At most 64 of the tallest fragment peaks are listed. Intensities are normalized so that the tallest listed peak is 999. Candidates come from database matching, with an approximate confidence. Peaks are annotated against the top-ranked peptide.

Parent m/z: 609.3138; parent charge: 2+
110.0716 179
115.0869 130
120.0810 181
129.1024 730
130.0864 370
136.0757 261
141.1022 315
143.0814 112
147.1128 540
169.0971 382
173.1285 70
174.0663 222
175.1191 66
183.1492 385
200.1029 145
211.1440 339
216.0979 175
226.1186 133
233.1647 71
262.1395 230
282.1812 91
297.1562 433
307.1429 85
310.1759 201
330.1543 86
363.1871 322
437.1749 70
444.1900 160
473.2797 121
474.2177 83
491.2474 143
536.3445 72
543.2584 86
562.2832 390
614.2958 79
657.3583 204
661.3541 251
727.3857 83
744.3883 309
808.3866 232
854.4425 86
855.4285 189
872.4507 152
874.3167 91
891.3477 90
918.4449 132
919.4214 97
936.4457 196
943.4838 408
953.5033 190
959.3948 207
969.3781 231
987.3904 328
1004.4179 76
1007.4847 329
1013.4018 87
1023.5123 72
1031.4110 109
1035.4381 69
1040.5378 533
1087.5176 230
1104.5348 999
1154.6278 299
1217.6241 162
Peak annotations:
y10	1104.5348
y1-18	129.1024
y1	147.1128
y10-64	1040.5378
internal PAQ	297.1562
y9-64	943.4838
y5	562.2832
a2	183.1492
internal PA	169.0971
y1-17	130.0864
b2	211.1440
y9	1007.4847
y3	363.1871
internal PA-28	141.1022
y7-64	744.3883
y6	661.3541
y7	808.3866
y10-17	1087.5176
y2	262.1395
y8	936.4457
p	1217.6241
internal PAQM(+15.99)	444.1900
y8-64	872.4507
internal AQ	200.1029
y4	491.2474
y8-17	919.4214
b3	282.1812
internal PAQM(+15.99)V	543.2584
b7	727.3857
y4-17	474.2177
internal PAQM(+15.99)VA	614.2958
Possible identities: {"LPAQM(+15.99)VAQTDK": 0.99}
Modifications: oxidation on M5
Protein: Protein VAC14 homolog (LOC126910848, A0A9R0DP12)
Residues: 390-400
Measured neutral mass: 1216.613 Da

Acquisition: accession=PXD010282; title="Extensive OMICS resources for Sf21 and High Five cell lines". Species in the dataset: Spodoptera frugiperda and Trichoplusia ni. Conditions of this sample: strain: Sf21; material: cells; extract: tryptic peptides, high pH reversed-phase prefractionated; method: MaxQuant Andromeda peak list, HCD FTMS. The digesting enzyme was trypsin. Note that fragments of known charge are reported as if singly charged.